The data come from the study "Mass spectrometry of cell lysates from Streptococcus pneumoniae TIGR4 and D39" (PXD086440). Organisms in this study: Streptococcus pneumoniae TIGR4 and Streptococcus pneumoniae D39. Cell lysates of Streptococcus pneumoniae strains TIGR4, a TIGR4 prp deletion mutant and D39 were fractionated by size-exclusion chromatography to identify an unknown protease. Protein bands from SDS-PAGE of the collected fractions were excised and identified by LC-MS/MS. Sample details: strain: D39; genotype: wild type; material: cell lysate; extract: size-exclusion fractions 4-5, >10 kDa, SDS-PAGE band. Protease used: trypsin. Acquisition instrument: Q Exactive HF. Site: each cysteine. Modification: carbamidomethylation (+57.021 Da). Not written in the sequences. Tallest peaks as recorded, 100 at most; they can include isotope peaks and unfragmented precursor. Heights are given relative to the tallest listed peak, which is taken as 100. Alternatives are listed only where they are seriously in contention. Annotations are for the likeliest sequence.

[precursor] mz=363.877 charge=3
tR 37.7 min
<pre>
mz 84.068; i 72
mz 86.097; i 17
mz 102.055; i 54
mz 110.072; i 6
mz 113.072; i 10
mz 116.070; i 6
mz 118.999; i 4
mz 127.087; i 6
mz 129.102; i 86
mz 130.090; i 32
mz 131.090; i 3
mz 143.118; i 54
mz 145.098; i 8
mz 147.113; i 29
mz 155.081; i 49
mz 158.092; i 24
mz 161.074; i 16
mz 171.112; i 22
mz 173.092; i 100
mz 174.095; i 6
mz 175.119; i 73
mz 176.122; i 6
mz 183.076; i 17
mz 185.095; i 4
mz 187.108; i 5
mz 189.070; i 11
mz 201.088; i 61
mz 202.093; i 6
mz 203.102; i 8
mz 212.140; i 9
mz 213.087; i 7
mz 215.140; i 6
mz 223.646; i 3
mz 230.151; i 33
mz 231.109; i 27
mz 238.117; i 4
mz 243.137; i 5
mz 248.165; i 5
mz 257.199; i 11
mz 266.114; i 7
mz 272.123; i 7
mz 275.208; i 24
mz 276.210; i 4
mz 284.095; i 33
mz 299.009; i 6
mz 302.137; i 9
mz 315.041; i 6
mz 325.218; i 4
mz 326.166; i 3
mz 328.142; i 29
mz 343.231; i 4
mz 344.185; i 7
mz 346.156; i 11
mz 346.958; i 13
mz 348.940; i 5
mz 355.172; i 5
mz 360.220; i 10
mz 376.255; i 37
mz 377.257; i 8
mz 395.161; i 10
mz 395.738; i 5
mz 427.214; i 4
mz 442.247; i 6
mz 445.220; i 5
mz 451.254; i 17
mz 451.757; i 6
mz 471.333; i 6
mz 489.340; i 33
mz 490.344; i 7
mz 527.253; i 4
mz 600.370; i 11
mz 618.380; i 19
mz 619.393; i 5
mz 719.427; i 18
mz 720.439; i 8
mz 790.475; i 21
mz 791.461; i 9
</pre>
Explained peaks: Imm-L/I at 86.097 | Imm-E at 102.055 | y1-18 at 129.102 | a2 at 143.118 | y1 at 147.113 | b2 at 171.112 | y2-18 at 257.199 | internal AEA at 272.123 | y2 at 275.208 | y2 M+1 at 276.210 | internal EAT at 302.137 | internal TEL at 344.185 | y6^2+ at 360.220 | y3 at 376.255 | y3 M+1 at 377.257 | y7^2+ at 395.738 | y8-18^2+ at 451.254 | y8-18^2+ M+1 at 451.757 | y4-18 at 471.333 | y4 at 489.340 | y4 M+1 at 490.344 | y5-18 at 600.370 | y5 at 618.380 | y6 at 719.427 | y7 at 790.475
ID: VAEATELTKK (confidence 0.99)
Modified residues: none | Elemental formula: C47H84N12O17 | Intensity explained: 39% | Cleavages seen: 8 of 9 | Taxon: Streptococcus pneumoniae | Measured neutral mass: 1088.609 Da